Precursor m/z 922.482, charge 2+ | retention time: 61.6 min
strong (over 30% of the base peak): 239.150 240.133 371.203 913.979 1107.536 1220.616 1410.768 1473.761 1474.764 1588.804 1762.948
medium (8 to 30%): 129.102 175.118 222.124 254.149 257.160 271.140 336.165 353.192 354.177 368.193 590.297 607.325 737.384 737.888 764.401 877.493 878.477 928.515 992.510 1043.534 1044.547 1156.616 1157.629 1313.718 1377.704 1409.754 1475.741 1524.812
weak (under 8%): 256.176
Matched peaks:
175.118: y1 +R
764.401: y6
992.510: y8 +DL
1107.536: y9 +D
1220.616: y10 +L
1473.761: y13 +PGV
737.384: y13(2+)
257.160: b2 +QK
371.203: b3 +N
928.515: y8-64
1043.534: y9-64
1156.616: y10-64
1409.754: y13-64
239.150: b2-18
240.133: b2-17
353.192: b3-18
354.177: b3-17
607.325: b6-17
913.979: p-17(2+)
254.149: int PGV
368.193: int NPGV
1044.547: y9-64 iso1
Ranking:
1. QKNPGVLDDLTM[Oxidation]EVLR	very high
Formula: C78H134N22O27S
Calculated monoisotopic mass: 1842.9509 Da
Share of listed intensity explained: 53%
Backbone bonds with an ion: 7 of 15
Protein: Coatomer subunit beta (SMACR_07343, A0A8S8ZH61)
Species: Sordaria macrospora
Order taken from the database: Q1-K2, P4-V6, D9-L10, T11-L15

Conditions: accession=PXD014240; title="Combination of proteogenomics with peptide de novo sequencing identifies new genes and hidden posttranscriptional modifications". Species sampled: Sordaria macrospora. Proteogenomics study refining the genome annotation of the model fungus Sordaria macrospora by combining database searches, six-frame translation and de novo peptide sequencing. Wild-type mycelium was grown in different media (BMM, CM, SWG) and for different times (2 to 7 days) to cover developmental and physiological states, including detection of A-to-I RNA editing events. Experimental condition: strain: R19027 (wild type); genotype: wild type; genome: PRJNA391581; material: mycelium; time: 7 days; medium: BMM liquid medium; method: trypsin digestion, pH 8. The peptides result from digestion with trypsin.